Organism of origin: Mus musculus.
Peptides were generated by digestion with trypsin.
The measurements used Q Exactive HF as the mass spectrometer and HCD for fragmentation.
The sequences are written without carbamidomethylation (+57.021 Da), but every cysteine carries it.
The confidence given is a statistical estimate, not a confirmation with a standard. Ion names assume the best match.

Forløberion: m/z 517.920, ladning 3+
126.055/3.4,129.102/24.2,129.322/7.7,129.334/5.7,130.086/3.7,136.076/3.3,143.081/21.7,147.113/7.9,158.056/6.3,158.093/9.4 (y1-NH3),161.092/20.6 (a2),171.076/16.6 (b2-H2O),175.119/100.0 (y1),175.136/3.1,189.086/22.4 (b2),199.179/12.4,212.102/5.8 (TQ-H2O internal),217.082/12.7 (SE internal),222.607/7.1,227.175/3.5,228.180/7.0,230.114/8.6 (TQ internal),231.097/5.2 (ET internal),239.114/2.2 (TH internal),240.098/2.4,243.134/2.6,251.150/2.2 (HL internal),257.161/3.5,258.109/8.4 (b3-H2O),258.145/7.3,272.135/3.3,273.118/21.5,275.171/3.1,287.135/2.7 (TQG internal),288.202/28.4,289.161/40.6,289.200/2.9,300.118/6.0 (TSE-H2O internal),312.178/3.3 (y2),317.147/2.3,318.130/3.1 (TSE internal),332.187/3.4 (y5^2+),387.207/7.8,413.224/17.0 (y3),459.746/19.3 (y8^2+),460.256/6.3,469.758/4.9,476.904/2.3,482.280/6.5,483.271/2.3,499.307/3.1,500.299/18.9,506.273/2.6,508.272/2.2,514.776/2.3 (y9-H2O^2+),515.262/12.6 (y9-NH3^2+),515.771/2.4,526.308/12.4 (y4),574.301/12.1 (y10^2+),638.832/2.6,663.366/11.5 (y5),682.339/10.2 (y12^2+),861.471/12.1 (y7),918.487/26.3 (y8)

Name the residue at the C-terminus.
R (arginine).

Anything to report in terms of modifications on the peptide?
None to report.

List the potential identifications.
STSETQGPTHLTHR
Est. probability: 99%

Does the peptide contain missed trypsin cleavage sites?
Missed cleavages: none.

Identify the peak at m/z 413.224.
The m/z 413.224 peak is y3, meaning the last 3 residues (THR), charge 1+.

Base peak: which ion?
Ion y1 is the peak at m/z 175.119: the last residue (R), charge 1+.

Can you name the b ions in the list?
b2.